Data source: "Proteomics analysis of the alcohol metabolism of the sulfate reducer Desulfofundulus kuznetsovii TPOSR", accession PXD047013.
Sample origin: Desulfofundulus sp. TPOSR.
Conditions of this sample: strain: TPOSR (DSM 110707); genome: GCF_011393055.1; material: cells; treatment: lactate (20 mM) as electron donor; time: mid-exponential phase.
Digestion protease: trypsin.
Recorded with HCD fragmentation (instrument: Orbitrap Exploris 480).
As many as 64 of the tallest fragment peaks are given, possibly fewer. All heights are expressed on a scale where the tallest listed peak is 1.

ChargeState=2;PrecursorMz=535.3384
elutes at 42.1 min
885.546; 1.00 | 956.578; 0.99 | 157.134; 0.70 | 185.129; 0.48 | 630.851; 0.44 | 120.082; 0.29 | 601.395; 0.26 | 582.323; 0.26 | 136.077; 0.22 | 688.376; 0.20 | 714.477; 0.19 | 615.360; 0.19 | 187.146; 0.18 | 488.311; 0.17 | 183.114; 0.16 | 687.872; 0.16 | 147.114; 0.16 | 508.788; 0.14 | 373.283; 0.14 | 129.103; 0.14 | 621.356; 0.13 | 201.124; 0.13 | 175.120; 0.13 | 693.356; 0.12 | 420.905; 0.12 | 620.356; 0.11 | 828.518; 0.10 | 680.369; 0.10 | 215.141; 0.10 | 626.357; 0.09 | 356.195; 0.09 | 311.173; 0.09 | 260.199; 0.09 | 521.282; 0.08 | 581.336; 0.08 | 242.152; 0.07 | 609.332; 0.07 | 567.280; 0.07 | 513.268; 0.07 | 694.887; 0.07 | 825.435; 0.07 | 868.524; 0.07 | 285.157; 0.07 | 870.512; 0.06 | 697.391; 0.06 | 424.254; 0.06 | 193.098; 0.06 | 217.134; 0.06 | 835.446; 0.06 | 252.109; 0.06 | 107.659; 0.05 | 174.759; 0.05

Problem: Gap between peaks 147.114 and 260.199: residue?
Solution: The match is leucine or isoleucine (L/I): gap 113.085, residue mass 113.084.

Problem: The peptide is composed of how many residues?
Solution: Residue count: 10.

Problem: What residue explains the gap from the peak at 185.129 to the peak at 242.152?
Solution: Spacing 57.023 -> glycine (G), residue mass 57.021.

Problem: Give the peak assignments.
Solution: y1-H2O (129.103), y1 (147.114), a2 (157.134), b2 (185.129), b3 (242.152), y2 (260.199), internal GNL (285.157), b4 (356.195), y3 (373.283), y4 (488.311), y5 (601.395), b7-NH3 (680.369), b7 (697.391), y6 (714.477), y7 (828.518), y8-NH3 (868.524), y8 (885.546), y9 (956.578)

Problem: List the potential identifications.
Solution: IAGNLLDLLK
Probability: 99%

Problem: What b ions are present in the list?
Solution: b2, b3, b4 and b7.

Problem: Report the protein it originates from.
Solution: PmbA protein (SAMN02745219_01742, A0A1M6GI57, Desulfofundulus thermosubterraneus), residues 407 to 416.